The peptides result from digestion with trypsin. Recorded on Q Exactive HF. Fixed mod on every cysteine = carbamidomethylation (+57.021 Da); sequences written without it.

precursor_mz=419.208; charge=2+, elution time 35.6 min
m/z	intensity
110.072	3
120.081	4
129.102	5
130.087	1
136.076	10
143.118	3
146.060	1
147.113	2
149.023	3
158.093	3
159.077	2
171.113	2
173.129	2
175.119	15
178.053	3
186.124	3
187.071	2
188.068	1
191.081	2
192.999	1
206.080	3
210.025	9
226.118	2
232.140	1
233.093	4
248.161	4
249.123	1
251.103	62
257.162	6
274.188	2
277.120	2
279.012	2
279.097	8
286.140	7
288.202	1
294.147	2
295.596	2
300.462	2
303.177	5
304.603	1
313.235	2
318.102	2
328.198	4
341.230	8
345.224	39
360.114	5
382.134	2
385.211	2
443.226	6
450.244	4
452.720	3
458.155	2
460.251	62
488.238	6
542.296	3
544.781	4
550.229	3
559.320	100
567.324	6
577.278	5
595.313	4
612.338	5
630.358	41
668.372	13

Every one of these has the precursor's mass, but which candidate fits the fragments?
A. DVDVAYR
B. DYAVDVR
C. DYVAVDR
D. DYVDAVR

Choice D, DYVDAVR.

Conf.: confident, 99%
Peak assignments: 559.320 -> y5; 460.251 -> y4; 251.103 -> a2; 345.224 -> y3; 175.119 -> y1; 136.076 -> immonium Y; 279.097 -> b2; 286.140 -> int(VDA); 257.162 -> y2-NH3; 443.226 -> y4-NH3; 328.198 -> y3-NH3; 158.093 -> y1-NH3; 143.118 -> int(AV-CO); 542.296 -> y5-NH3; 187.071 -> int(DA); 274.188 -> y2; 171.113 -> int(AV); 385.211 -> int(VDAV); 159.077 -> int(DA-CO)